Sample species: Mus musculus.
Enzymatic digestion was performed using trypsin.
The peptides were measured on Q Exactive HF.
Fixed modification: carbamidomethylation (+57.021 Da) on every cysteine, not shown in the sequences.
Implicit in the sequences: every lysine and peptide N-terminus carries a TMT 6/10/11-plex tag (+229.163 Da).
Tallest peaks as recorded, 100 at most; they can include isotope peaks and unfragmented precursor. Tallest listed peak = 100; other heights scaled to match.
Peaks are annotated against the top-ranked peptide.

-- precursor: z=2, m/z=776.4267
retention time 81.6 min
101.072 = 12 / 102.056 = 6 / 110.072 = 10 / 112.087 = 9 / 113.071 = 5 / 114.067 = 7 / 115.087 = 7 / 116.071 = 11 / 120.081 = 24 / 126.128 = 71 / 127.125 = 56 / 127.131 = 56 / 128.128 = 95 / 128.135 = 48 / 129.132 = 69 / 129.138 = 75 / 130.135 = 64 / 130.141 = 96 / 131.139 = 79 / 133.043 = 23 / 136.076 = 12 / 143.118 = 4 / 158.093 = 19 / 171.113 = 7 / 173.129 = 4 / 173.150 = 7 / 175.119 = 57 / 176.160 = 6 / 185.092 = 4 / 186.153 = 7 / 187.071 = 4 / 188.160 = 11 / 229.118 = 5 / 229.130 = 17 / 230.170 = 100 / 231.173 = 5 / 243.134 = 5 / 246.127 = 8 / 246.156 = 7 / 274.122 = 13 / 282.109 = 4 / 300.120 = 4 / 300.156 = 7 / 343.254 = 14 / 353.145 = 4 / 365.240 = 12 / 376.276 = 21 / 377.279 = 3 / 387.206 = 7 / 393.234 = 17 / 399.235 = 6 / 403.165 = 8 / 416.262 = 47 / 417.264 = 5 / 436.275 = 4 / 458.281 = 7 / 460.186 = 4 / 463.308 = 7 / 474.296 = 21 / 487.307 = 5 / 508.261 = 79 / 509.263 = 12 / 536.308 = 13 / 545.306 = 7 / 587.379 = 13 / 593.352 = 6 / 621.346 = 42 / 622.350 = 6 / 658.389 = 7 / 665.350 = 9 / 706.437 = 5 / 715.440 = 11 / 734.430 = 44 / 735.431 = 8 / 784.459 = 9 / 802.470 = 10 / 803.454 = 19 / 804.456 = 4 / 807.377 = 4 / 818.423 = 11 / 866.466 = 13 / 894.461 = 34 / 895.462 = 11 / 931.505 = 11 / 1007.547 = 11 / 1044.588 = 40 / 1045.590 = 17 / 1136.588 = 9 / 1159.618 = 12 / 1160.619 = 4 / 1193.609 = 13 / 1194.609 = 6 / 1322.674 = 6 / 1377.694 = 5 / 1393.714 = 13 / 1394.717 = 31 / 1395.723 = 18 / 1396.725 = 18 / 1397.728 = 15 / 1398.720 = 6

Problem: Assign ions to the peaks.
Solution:
y1 175.119
y2 246.156
y4 416.262
y5 545.306
y6 658.389
y7 818.423
y8 931.505
y9 1044.588
y10 1159.618
b1 393.234
b2 508.261
b3 621.346
b4 734.430
b5 894.461
b6 1007.547
b7 1136.588
b8 1193.609
y1-NH3 158.093
y2-NH3 229.130
y4-NH3 399.235
a1 365.240
a3 593.352
a4 706.437
a5 866.466
internal GL-CO 143.118
internal GL 171.113
internal EG 187.071
internal DL 229.118
internal LE 243.134
internal LC-CO 246.127
internal LC 274.122
internal LEG 300.156
internal LLC 387.206
internal CLE 403.165
internal CLEG 460.186
immonium E 102.056
immonium R-NH3 112.087
immonium C(cam) 133.043
immonium Y 136.076
cleaved tag 230.170
reporter ion 126.128
reporter ion 127.125
reporter ion 127.131
reporter ion 128.128
reporter ion 128.135
reporter ion 129.132
reporter ion 129.138
reporter ion 130.135
reporter ion 130.141
reporter ion 131.139
cleaved tag 13C 231.173
y4 13C 417.264
b2 13C 509.263
b3 13C 622.350
b4 13C 735.431
b5 13C 895.462
y9 13C 1045.590
y10 13C 1160.619
b8 13C 1194.609

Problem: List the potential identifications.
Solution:
1) YDLLCLEGLAR (confidence 99%)

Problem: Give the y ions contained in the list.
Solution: y1, y2, y4, y5, y6, y7, y8, y9 and y10.